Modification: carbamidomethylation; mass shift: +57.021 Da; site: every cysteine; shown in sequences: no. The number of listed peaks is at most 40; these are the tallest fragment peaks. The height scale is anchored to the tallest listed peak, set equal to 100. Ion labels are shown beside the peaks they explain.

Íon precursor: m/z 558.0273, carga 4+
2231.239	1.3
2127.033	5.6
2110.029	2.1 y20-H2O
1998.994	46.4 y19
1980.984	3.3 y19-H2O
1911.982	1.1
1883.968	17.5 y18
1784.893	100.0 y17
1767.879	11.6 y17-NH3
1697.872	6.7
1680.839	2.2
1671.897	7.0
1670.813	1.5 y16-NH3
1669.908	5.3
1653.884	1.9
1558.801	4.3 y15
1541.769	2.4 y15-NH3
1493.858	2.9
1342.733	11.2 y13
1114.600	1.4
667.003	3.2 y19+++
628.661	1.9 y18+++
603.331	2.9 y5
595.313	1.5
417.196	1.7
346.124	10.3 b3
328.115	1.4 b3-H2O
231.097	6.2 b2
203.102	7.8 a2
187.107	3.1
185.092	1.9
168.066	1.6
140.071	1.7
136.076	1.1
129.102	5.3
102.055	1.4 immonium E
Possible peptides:
1. TEDVPETDARVVGGAEARRNS: strong, 90%
Formula: C89H149N31O36
Error: +0.9 ppm
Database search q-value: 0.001
From protein: Chymotrypsin-like elastase family member 1 (Cela1, Q91X79)
Residues: 17-37
Species: Mus musculus
Order not shown by the fragments: T1-E2, P5-E6, T7-D8, A9-E16, A17-S21

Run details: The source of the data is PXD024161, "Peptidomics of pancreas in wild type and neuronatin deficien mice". Sample origin: Mus musculus. Conditions of this sample: material: pancreas; extract: peptides, guanidine HCl extraction and solid phase extraction, reduced and alkylated. Prep note: protease digestion skipped. Mass spectrometer: Q Exactive.